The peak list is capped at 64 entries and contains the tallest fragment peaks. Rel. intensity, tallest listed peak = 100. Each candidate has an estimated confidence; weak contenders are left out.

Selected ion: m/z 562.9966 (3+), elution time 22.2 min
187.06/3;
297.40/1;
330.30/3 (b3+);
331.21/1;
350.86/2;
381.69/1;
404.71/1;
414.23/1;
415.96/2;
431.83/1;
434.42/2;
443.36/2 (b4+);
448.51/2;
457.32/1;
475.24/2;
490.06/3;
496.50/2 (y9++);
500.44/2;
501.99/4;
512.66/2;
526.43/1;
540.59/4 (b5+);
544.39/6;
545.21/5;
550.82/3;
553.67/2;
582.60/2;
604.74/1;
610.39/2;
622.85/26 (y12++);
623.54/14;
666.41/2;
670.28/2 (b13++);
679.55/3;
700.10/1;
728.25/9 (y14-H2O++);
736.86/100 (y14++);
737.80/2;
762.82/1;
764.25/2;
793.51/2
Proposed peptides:
1. TIN(+0.98)IPGVKTGEKVTTK (0.98)
Mods: deamidation on N3 | Share of listed intensity explained: 65% | Backbone bonds with an ion: 6 of 15 | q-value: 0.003 | Measured neutral mass: 1685.968 Da | Order not fixed by the main ion series: T1-I2, G6-V7, K8-V13, T14-K16

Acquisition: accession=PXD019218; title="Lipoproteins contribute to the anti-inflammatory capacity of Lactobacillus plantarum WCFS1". Taxon: Lactiplantibacillus plantarum WCFS1. Lactobacillus plantarum WCFS1 wild type and its lgt (prolipoprotein diacylglyceryl transferase) deletion mutant were compared by proteomics of culture supernatant proteins. The aim was to see how loss of lipoprotein acylation changes the secreted proteins, including release of lipoproteins. The enzyme used for digestion was trypsin. Spectra were acquired by CID fragmentation; the instrument was LTQ Orbitrap. MS2 resolution: low (0.5 m/z tolerance).